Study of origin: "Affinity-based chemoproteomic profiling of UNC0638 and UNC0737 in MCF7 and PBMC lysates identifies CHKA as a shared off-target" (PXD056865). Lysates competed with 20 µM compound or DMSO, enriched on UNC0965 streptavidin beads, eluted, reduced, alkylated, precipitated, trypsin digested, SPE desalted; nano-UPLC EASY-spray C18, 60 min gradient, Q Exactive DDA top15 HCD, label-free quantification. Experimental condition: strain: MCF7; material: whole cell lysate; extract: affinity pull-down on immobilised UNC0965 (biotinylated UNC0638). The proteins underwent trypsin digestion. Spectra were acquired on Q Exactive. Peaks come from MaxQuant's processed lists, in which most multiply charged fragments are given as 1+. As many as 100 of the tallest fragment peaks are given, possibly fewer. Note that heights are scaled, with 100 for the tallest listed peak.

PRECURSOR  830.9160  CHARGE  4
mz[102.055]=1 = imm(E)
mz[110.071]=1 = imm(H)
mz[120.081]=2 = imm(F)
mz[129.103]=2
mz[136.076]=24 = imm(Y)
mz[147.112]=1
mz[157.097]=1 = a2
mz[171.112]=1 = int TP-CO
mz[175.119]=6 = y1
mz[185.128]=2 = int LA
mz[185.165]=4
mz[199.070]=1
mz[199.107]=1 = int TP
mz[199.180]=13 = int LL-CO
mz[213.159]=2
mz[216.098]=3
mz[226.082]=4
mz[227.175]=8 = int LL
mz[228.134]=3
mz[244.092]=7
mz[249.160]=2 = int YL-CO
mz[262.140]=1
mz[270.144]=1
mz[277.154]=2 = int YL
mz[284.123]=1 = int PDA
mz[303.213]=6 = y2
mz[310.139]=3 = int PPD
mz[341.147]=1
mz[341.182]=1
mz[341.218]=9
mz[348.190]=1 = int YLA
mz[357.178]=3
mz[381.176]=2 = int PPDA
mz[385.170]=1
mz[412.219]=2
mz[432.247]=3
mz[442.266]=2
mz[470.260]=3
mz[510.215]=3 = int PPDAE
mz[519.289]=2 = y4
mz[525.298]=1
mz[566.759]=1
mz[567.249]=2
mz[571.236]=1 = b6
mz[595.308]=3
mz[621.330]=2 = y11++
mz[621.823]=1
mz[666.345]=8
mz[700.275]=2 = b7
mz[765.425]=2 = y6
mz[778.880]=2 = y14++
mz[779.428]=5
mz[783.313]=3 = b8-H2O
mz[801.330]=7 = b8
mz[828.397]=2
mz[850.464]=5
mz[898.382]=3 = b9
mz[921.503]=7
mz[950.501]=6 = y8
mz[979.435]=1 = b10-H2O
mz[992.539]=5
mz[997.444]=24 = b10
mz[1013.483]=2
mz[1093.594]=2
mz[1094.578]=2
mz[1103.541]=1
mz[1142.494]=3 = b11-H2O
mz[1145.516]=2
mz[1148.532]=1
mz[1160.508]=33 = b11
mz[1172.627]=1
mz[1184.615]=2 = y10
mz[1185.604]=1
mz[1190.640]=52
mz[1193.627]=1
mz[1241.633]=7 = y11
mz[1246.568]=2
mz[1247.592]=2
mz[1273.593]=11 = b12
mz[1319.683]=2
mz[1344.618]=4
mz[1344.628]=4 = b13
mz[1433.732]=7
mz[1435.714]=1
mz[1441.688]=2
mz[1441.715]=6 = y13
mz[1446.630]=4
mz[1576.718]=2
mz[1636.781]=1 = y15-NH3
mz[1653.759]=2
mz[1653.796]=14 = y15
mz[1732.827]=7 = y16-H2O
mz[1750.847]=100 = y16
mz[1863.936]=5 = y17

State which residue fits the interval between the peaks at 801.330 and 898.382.
Gap of 97.052 observed, consistent with residue mass 97.053 for proline (P).

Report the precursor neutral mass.
3319.635 Da, which is the difference m/z − 1.00728 multiplied by 4.

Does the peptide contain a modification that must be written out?
No.

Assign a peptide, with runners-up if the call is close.
SPEEGAETPVYLALLPPDAEGPHGQFVSEKR
Probability: 98%

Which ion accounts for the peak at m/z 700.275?
The ion b7 gives the peak at m/z 700.275; it corresponds to the first 7 residues (SPEEGAE), charge 1+.